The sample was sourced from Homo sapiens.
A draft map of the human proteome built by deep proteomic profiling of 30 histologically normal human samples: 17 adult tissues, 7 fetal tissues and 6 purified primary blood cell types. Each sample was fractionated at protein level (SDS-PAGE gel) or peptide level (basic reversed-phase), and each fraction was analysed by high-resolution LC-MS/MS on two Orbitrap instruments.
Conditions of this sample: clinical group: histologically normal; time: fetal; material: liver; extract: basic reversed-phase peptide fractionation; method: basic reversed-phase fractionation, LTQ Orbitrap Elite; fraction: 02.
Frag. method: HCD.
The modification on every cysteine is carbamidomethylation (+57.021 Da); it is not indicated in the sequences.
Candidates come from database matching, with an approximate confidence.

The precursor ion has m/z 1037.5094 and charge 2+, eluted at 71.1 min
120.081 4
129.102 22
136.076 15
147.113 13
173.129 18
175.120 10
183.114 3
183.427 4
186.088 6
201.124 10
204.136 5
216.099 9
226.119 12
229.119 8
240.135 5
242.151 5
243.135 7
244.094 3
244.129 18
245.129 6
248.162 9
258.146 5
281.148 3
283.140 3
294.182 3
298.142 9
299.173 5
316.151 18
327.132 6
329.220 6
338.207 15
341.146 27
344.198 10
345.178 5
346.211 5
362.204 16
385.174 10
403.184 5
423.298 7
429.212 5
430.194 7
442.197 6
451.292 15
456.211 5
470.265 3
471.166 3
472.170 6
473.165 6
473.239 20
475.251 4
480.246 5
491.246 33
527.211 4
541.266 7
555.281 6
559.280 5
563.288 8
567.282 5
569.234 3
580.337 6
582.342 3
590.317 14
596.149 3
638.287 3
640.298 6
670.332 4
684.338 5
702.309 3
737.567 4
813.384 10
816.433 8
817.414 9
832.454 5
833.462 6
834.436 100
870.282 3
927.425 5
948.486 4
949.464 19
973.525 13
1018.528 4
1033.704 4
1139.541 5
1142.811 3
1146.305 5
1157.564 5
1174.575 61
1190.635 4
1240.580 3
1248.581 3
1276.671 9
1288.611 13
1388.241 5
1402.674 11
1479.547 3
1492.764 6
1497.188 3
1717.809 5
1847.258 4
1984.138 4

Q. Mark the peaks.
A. 147.113 = y1+ +K | 248.162 = y2+ +T | 362.204 = y3+ +N | 491.246 = y4+ +E | 590.317 = y5+ +V | 834.436 = y7+ +PF | 949.464 = y8+ +D | 1174.575 = y10+ +PQ | 1288.611 = y11+ +N | 1402.674 = y12+ +N | 1717.809 = y15+ +DSL | 244.129 = b3+ +GVS | 1240.580 = b12+ | 345.178 = y3-NH3+ | 473.239 = y4-H2O+ | 816.433 = y7-H2O+ | 817.414 = y7-NH3+ | 226.119 = b3-H2O+ | 541.266 = b6-H2O+ | 129.102 = a2+ | 173.129 = internal SI-CO | 183.114 = internal SI-H2O | 201.124 = internal SI | 216.099 = internal NT | 229.119 = internal ID | 244.094 = internal QD | 245.129 = internal PF | 298.142 = internal SID-H2O | 316.151 = internal SID | 341.146 = internal PQD | 344.198 = internal PFV | 403.184 = internal SIDS | 429.212 = internal SLNN | 430.194 = internal DSLN | 684.338 = internal PQDPFV | 120.081 = Imm-F

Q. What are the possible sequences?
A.
- GVSIDSLNNPQDPFVENTK (confidence 99%)

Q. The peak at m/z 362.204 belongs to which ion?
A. m/z 362.204 is due to y3+, that is, the last 3 residues (NTK), charge 1+.

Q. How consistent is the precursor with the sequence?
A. We calculate m/z 1037.5080, so the error is +1.3 ppm.

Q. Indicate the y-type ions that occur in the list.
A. y1, y2, y3, y4, y5, y7, y8, y10, y11, y12 and y15.